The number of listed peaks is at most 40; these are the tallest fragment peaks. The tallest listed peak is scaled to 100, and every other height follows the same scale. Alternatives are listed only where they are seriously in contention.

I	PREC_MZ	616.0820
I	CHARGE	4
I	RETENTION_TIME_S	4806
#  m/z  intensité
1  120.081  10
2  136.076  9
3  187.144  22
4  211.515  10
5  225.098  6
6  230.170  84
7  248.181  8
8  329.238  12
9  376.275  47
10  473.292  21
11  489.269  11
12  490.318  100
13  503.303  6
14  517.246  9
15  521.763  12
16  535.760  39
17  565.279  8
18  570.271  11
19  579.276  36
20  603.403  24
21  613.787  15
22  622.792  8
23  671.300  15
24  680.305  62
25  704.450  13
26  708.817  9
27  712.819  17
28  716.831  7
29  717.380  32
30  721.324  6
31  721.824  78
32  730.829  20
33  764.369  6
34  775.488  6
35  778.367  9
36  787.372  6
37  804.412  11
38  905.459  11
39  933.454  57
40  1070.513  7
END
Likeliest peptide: [TMT6plex]-VC[Carbamidomethyl]IDSEHSSDTLLATLNK[TMT6plex]
Confidence: 0.99
Alternatives: none in contention
Modified residues: a TMT 6/10/11-plex tag on the N-terminus, carbamidomethylation on C2 and a TMT 6/10/11-plex tag on K18
Molecular formula: C99[13C]8H179N25[15N]2O36S
Mass error: +2.2 ppm
Matched intensity: 84%
Bond coverage: 16 of 17
From protein: Copper transport protein ATOX1 (Atox1, O08997)
Protein's organism: Mus musculus
Neutral mass: 2460.299 Da
Order not fixed by the main ion series: I3-D4
Peak identities: {"y1": 376.28, "y2": 490.32, "y3": 603.40, "y4": 704.45, "y5": 775.49, "b1": 329.24, "b2": 489.27, "b4": 717.38, "b5": 804.41, "b6": 933.45, "b7": 1070.51, "b7^2": 535.76, "b8^2": 579.28, "b9^2": 622.79, "b10^2": 680.31, "b11^2": 730.83, "b12^2": 787.37, "y2-NH3": 473.29, "b8-H2O^2": 570.27, "b9-H2O^2": 613.79, "b10-H2O^2": 671.30, "b11-H2O^2": 721.82, "b12-H2O^2": 778.37, "a6": 905.46, "int. HS": 225.10, "whole tag": 230.17}

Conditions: Sample from Mus musculus. Sample conditions: material: liver. Digestion: trypsin. The instrument used was Q Exactive HF.